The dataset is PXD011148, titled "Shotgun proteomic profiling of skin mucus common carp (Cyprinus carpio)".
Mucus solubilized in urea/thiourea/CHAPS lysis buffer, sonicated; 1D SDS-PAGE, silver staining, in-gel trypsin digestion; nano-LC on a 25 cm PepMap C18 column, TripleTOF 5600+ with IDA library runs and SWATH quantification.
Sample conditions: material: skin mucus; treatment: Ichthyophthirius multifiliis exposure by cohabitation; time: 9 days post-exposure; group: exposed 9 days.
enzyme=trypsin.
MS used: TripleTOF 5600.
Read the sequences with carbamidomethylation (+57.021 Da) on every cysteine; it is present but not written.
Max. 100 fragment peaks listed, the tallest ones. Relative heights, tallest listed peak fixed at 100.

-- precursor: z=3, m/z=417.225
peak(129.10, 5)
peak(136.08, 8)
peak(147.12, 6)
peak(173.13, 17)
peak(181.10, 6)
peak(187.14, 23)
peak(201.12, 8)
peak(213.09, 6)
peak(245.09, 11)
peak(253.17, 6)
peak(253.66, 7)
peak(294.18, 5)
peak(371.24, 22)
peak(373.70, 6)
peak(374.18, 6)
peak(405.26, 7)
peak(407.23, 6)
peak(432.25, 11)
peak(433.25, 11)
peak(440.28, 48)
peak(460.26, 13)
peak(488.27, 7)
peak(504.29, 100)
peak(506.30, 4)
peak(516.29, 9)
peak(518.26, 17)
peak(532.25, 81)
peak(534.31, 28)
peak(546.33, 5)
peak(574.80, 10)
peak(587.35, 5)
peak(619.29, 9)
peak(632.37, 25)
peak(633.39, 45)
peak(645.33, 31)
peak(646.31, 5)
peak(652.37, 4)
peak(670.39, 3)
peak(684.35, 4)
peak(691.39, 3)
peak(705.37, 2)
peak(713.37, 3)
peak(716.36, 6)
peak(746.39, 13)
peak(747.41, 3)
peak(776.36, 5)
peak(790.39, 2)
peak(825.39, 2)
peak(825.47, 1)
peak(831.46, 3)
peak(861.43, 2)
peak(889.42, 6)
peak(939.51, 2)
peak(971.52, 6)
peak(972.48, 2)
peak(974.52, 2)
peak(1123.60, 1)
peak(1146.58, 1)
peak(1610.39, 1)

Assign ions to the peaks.
147.12: y1 | 407.23: y3 | 504.29: y4 | 716.36: y6 | 518.26: y8++ | 574.80: y9++ | 371.24: b3 | 534.31: b4 | 746.39: b6 | 373.70: b6++ | 129.10: y1-H2O | 652.37: y6-CH4SO | 861.43: y7-H2O | 516.29: b4-H2O | 187.14: a2 | 532.25: RYPD internal | 136.08: immonium Y

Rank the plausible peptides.
TIRYPDPM(ox)IK [0.99]